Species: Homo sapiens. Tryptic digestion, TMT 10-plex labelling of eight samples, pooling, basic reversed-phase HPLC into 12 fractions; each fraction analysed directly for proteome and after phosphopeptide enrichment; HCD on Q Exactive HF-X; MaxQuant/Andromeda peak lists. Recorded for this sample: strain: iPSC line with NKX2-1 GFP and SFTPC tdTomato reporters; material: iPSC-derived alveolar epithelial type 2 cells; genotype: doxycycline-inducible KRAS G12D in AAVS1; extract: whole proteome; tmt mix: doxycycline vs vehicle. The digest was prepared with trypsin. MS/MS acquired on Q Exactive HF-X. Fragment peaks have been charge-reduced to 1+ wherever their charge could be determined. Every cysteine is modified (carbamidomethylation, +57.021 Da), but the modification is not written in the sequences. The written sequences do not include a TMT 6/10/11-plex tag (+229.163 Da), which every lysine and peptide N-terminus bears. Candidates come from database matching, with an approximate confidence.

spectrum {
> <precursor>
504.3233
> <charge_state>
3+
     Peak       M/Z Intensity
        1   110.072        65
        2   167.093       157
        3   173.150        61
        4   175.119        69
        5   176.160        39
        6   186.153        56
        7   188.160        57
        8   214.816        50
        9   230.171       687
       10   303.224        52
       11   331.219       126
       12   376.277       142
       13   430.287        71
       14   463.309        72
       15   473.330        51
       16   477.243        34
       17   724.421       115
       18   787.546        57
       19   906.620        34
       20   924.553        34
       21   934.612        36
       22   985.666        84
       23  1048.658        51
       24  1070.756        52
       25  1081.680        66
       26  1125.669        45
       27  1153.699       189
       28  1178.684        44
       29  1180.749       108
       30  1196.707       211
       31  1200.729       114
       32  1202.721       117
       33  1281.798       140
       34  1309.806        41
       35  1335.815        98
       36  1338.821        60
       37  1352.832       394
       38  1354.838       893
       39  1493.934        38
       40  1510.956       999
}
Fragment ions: y1 +K at 376.277 | y2 +S at 463.309 | y4 +FN at 724.421 | y5 +K at 1081.680 | y6 +V at 1180.749 | b1 +T at 331.219 | b2 +V at 430.287 | b3 +K at 787.546 | b4 +F at 934.612 | b5 +N at 1048.658 | a1 at 303.224 | a4 at 906.620 | p at 1510.956 | tag ion at 230.171
Assignment: TVKFNSK - 99%
Modifications: only the fixed ones; Elemental formula: C61[13C]12H122N13[15N]3O17; Intensity explained: 45%; Backbone bonds with an ion: 6 of 6; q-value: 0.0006; From protein: Disks large homolog 1 (DLG1, Q12959); Location: 657-663; Species: Homo sapiens; Measured neutral mass: 1509.948 Da